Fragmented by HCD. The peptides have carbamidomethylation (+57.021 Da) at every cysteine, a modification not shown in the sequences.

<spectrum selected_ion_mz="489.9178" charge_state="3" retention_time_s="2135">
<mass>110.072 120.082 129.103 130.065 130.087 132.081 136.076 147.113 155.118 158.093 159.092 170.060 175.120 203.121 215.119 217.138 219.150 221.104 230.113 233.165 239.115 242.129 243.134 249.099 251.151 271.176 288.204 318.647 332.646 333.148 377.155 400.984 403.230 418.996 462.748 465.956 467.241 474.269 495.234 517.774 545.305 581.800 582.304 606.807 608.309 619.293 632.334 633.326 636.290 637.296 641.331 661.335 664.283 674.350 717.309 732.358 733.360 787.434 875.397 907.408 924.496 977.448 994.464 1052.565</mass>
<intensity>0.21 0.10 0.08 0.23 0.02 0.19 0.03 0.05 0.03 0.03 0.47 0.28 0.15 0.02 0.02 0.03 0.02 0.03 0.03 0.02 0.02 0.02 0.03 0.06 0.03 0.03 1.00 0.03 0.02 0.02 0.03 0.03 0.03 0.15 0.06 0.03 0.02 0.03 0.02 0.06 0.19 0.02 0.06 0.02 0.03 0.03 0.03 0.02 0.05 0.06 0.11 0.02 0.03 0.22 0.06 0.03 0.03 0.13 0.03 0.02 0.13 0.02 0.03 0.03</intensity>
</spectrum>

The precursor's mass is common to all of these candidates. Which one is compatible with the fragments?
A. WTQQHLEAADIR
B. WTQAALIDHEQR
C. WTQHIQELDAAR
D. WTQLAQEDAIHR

WTQQHLEAADIR, listed as A. Matched b and y ions per candidate: 12 for A, 3 for B, 5 for C and 3 for D.

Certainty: 0.99
Identified fragments: 175.12: y1+; 288.20: y2+; 403.23: y3+; 474.27: y4+; 545.31: y5+; 674.35: y6+; 787.43: y7+; 924.50: y8+; 462.75: y8++; 1052.57: y9+; 641.33: y11++; 994.46: b8+; 158.09: y1-NH3+; 271.18: y2-NH3+; 517.77: y9-H2O++; 581.80: y10-H2O++; 582.30: y10-NH3++; 632.33: y11-H2O++; 664.28: b5-NH3+; 332.65: b5-NH3++; 977.45: b8-NH3+; 230.11: TQ internal; 243.13: LE internal; 251.15: HL internal; 495.23: TQQH internal; 110.07: Imm-H; 159.09: Imm-W